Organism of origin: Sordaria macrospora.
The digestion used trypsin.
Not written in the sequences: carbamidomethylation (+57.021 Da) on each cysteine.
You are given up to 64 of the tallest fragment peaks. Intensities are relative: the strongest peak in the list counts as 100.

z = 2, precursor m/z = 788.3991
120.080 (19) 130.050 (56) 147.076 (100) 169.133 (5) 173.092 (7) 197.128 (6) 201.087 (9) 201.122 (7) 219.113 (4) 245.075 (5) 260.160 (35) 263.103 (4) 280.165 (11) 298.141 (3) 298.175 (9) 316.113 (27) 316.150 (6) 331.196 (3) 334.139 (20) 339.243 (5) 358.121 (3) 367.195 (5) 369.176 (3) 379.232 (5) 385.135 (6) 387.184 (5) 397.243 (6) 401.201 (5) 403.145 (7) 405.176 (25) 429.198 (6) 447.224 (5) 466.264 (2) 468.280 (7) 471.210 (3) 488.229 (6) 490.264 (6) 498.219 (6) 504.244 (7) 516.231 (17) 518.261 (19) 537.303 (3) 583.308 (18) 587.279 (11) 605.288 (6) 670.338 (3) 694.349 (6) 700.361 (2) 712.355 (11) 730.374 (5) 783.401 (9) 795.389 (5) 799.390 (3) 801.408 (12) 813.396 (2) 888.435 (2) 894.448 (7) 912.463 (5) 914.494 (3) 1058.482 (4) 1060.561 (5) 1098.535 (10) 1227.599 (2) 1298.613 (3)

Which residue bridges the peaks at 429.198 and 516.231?
For a gap of 87.033, the match is serine (S), with residue mass 87.032.

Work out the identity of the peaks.
147.076: y1 +Q, 260.160: y2 +I, 331.196: y3 +A, 1060.561: y10, 201.087: b2 +AE, 316.113: b3 +D, 429.198: b4 +L, 516.231: b5 +S, 712.355: b7 +PV, 813.396: b8 +T, 912.463: b9 +V, 1098.535: b11 +AD, 130.050: y1-NH3, 498.219: b5-H2O, 694.349: b7-H2O, 795.389: b8-H2O, 894.448: b9-H2O, 1227.599: b12-H2O, 1298.613: b13-H2O, 173.092: a2, 401.201: a4, 169.133: internal PV-CO, 197.128: internal PV, 201.122: internal LS, 219.113: internal FA, 245.075: internal ED, 263.103: internal DF, 280.165: internal LSP-H2O, 298.141: internal DLS-H2O, 298.175: internal LSP, 316.150: internal DLS, 334.139: internal ADF, 387.184: internal TVAD, 397.243: internal LSPV, 405.176: internal ADFA, 447.224: internal DFAI, 468.280: internal PVTVA, 583.308: internal PVTVAD, 120.080: imm F

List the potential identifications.
AEDLSPVTVADFAIQ (99%)

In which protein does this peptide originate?
3'(2'),5'-bisphosphate nucleotidase (SMACR_04112, A0A8S8ZIN2), residues 38 to 52.

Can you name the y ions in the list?
y1, y2, y3 and y10.

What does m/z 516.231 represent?
It is b5 at m/z 516.231: the first 5 residues (AEDLS), charge 1+.